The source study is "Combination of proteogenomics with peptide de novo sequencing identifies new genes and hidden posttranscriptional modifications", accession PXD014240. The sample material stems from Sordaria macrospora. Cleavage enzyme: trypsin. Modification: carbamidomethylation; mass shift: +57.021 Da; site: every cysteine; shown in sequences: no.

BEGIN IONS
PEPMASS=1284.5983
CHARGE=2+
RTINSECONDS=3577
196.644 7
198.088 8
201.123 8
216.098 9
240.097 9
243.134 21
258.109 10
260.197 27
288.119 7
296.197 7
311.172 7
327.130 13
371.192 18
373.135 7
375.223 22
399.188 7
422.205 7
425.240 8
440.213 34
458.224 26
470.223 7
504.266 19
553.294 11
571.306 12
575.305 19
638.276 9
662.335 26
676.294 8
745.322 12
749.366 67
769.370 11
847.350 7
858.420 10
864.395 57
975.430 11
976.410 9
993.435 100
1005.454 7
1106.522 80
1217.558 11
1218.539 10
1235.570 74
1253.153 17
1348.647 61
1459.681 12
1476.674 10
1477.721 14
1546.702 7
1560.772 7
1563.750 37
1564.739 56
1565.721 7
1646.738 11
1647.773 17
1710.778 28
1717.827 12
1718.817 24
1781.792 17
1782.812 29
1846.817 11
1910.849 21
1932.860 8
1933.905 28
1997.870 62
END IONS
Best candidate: IEQSLSEAM[+15.9949]SQLEIEDSSAEDLK - 99%
Modifications: oxidation on M9 | Calculated monoisotopic mass: 2567.1796 Da | Protein: non-chaperonin molecular chaperone ATPase (SMACR_04972, A0A8S8ZGD3) | Protein positions: 660-682 | Species: Sordaria macrospora | Measured neutral mass: 2567.182 Da | Residues the ladder does not order: I1-E2, E7-A8, S10-Q11, L22-K23
Peak assignments:
198.09 int(QS-H2O)
201.12 int(SL)
216.10 int(QS)
240.10 int(EQ-H2O)
243.13 b2
258.11 int(EQ)
260.20 y2
288.12 int(SEA)
371.19 b3
375.22 y3
440.21 b4-H2O
458.22 b4
504.27 y4
553.29 b5-H2O
571.31 b5
575.31 y5
662.34 y6
749.37 y7
769.37 b7-H2O
858.42 b8
864.40 y8
975.43 y9-H2O
976.41 y9-NH3
993.44 y9
1005.45 b9
1106.52 y10
1217.56 y11-H2O
1218.54 y11-NH3
1235.57 y11
1348.65 y12
1459.68 y13-NH3
1546.70 y14-NH3
1563.75 y14
1710.78 y15
1910.85 y17
1997.87 y18